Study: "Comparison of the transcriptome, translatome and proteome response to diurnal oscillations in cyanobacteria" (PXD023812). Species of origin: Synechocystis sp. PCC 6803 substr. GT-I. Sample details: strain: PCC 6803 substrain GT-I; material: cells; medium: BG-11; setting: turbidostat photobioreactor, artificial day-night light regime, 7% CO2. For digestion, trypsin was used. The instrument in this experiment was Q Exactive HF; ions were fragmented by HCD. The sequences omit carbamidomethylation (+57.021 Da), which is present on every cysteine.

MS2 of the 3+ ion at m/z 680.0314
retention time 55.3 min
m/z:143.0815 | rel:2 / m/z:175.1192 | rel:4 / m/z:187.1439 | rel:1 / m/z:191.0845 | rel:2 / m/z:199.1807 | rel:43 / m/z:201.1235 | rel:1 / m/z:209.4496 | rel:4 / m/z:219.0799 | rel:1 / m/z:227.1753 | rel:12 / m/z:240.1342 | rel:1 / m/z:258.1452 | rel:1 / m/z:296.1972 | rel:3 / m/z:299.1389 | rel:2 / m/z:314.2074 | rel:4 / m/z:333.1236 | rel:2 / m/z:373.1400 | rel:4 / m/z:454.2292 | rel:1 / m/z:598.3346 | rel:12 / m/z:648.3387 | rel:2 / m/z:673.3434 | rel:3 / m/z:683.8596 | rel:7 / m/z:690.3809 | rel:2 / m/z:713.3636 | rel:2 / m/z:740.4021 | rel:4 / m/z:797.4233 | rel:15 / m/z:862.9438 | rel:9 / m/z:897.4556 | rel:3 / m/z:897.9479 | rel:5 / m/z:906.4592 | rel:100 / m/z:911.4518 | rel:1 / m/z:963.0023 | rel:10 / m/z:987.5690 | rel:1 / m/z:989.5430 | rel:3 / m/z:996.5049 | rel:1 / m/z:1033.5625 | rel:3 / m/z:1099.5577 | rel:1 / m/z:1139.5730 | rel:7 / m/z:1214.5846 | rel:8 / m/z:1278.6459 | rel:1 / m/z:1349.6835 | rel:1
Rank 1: LISMNLARPSLEDYFIR
Conf.: very strong
Modified residues: none; Molecular formula: C92H148N24O26S; Precursor error: +0.3 ppm; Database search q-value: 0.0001; Neutral mass: 2037.072 Da; Residues whose order the peaks leave open: P9-E12, Y14-I16
Marked peaks:
y1	175.1192
int(SM-CO)	191.0845
a2	199.1807
int(IS)	201.1235
int(SM)	219.0799
b2	227.1753
b3-H2O	296.1972
b3	314.2074
int(SMN)	333.1236
y4	598.3346
y10++	648.3387
y11++	683.8596
y5	713.3636
y12++	740.4021
y13++	797.4233
y14++	862.9438
y15-H2O++	897.4556
y15-NH3++	897.9479
y15++	906.4592
y16++	963.0023
y9	1139.5730
y10-NH3	1278.6459
y11-NH3	1349.6835